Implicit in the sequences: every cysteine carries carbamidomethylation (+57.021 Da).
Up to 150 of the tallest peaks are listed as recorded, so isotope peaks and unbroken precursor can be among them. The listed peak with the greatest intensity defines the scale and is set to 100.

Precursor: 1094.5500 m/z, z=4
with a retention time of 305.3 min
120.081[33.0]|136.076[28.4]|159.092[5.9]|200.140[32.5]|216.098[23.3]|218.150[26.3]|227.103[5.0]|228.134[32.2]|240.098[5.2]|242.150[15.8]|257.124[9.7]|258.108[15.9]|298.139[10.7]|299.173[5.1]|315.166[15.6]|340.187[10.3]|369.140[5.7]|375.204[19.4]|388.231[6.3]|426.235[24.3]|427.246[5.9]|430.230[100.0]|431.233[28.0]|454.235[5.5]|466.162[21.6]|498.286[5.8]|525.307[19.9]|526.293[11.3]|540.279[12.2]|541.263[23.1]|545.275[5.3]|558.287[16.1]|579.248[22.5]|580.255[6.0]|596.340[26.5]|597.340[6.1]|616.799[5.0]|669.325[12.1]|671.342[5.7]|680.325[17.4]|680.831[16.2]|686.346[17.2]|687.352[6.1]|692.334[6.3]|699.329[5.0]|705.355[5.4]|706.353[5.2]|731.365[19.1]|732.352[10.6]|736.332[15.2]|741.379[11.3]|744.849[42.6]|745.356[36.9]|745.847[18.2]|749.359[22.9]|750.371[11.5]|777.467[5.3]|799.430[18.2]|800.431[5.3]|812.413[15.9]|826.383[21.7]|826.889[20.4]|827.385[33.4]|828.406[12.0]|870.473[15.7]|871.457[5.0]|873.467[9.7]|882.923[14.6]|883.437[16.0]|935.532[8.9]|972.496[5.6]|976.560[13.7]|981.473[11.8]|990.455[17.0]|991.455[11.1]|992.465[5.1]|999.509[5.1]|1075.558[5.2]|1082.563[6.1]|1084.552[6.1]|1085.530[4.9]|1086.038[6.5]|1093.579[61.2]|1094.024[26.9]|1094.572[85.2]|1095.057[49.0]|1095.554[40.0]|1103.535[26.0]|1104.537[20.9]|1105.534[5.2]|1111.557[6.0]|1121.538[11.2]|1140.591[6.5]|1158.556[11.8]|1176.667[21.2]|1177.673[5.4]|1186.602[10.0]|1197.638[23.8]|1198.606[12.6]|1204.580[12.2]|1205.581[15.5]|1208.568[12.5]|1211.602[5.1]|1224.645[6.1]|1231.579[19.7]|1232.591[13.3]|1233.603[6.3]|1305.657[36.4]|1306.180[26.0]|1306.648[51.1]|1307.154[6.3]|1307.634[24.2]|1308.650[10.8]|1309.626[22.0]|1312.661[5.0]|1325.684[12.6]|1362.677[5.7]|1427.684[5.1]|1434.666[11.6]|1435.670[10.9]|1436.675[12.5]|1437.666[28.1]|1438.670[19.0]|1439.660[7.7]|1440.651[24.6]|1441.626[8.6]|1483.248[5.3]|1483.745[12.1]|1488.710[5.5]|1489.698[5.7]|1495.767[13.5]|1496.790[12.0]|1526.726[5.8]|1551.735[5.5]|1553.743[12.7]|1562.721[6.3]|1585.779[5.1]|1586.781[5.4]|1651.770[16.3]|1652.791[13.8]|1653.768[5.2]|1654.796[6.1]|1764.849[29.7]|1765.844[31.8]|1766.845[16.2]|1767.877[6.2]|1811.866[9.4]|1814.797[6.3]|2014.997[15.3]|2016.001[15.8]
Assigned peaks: 120.081 Imm-F, 136.076 Imm-Y, 200.140 y2-H2O, 218.150 y2, 227.103 internal-PE, 228.134 internal-VQ, 240.098 internal-QE-H2O, 242.150 internal-LQ, 257.124 internal-QQ, 258.108 internal-QE, 298.139 internal-APE, 299.173 internal-QVA, 315.166 y3-H2O, 340.187 internal-PEI, 426.235 internal-PSLQ, 430.230 y4, 431.233 y4 iso1, 525.307 internal-PSLQV, 540.279 y5-H2O, 541.263 y5-NH3, 558.287 y5, 596.340 internal-PSLQVA, 597.340 internal-PSLQVA iso1, 669.325 y6-NH3, 680.325 b11(2+), 680.831 b11(2+) iso1, 686.346 y6, 687.352 y6 iso1, 699.329 b6, 736.332 b12-NH3(2+), 744.849 b12(2+), 745.356 b12(2+) iso1, 799.430 y7, 800.431 y7 iso1, 826.383 b13(2+), 826.889 b13(2+) iso1, 827.385 b7, 870.473 y8, 882.923 b14(2+), 990.455 b8, 991.455 b8 iso1, 992.465 b8 iso2, 1084.552 y19-NH3(2+), 1085.530 b9-H2O, 1103.535 b9, 1104.537 b9 iso1, 1105.534 b9 iso2, 1158.556 y10, 1231.579 b10, 1232.591 b10 iso1, 1233.603 b10 iso2, 1305.657 y23(2+), 1434.666 y12, 1435.670 y12 iso1, 1436.675 y12 iso2, 1488.710 b12, 1562.721 y13, 1651.770 b13, 1764.849 b14, 1765.844 b14 iso1, 1766.845 b14 iso2, 2014.997 y17, 2016.001 y17 iso1
Rank 1: RGPECVQYLQQEYLPSLQVAPEIIQEFCQALQQPDAK via the M+1 peak, 90%
Formula: C193H301N51O61S2
Monoisotopic mass: 4373.1460 Da
Source protein: Exportin-T (XPOT, O43592)
Organism: Homo sapiens
Measured neutral mass: 4374.171 Da (M+1 peak)

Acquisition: Source organism: Homo sapiens. Protease: trypsin. Fragment ions were generated by HCD.